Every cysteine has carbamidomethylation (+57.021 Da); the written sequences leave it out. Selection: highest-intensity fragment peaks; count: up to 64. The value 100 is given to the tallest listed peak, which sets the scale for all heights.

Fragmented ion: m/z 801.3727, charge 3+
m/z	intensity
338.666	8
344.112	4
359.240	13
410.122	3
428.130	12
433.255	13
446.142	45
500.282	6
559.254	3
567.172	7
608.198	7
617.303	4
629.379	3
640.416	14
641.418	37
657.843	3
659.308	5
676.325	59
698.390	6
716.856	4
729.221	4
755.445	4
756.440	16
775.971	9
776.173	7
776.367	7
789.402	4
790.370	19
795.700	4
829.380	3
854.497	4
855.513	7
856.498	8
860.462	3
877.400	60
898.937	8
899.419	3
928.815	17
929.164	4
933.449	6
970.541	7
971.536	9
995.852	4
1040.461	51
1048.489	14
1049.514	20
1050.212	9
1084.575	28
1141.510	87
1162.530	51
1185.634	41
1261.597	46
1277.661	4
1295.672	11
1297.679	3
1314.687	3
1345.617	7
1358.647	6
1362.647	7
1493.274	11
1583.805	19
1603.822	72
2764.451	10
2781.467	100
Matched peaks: y(9) (1141.510), y(7) (877.400), y(5) (676.325), b(10) (1162.530), y(8) (1040.461), b(11) (1261.597), y(6) (790.370), b(9) (1048.489), b(3) (433.255), y(5)^2 (338.666), b(12) (1362.647), b(12)-17 (1345.617), prec-17^3 (795.700), b(6) (789.402), b(5) (629.379)
Shortlist:
- IYRPVCGSDNVTYSNPCMLR, probability 0.99
Formula: C101H160N30O32S3
Matched intensity: 40%
Cleavages seen: 10 of 19
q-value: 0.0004
Organism: Nematostella vectensis
Stretches of unproven order: I1-R3, P4-V5, G7-D9, P16-R20

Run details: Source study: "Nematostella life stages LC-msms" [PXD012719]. In terms of species, the sample is from Nematostella vectensis. Cleavage enzyme: trypsin. Instrument: Q Exactive. Processing: isotope clusters collapsed and converted to charge 1; other peaks left as measured.